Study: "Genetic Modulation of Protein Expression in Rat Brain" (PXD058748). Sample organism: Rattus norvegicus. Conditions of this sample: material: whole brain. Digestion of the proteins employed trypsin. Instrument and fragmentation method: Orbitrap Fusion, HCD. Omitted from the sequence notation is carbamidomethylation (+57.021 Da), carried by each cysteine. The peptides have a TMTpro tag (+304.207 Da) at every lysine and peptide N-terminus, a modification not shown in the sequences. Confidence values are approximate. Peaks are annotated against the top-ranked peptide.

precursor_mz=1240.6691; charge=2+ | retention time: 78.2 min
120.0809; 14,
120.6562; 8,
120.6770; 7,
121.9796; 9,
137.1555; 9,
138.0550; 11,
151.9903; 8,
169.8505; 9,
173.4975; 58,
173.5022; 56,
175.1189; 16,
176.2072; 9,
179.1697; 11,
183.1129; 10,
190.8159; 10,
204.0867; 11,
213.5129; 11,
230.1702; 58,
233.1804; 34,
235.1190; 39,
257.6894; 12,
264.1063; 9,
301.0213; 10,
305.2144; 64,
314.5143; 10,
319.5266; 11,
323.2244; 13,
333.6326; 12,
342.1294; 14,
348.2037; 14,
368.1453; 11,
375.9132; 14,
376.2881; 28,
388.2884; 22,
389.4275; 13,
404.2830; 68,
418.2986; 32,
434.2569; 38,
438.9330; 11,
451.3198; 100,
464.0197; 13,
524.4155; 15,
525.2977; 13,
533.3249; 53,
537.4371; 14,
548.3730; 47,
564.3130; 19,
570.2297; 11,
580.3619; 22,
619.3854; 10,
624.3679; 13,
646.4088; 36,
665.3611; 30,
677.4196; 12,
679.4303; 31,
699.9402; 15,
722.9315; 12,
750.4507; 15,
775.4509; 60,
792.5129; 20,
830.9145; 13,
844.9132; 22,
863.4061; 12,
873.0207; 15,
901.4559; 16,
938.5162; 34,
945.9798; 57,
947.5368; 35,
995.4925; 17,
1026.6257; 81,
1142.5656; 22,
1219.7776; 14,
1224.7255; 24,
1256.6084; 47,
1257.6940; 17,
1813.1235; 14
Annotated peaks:
* 120.0809 = immonium F
* 305.2144 = tag ion
* 348.2037 = internal PHL
* 376.2881 = a1
* 404.2830 = b1
* 451.3198 = y1
* 564.3130 = b2
* 580.3619 = y2
* 665.3611 = b3
* 679.4303 = y3
* 792.5129 = y4
* 844.9132 = b12^2
* 901.4559 = b13^2
* 995.4925 = b6
* 1026.6257 = y6
* 1142.5656 = b7
* 1224.7255 = y8
* 1256.6084 = b8
Assignment: VCTLCGFNPTPHLVEK (99%)
PTMs: only the fixed ones
Chemical formula: C98[13C]14H180N24[15N]4O30S2
Calculated mass: 2479.3213 Da
Precursor error: +1.0 ppm
From protein: Protein bassoon (Bsn, O88778)
Location: 489-504
Taxon: Rattus norvegicus
Measured neutral mass: 2479.324 Da
Stretches of unproven order: L4-G6, P9-T10, P11-H12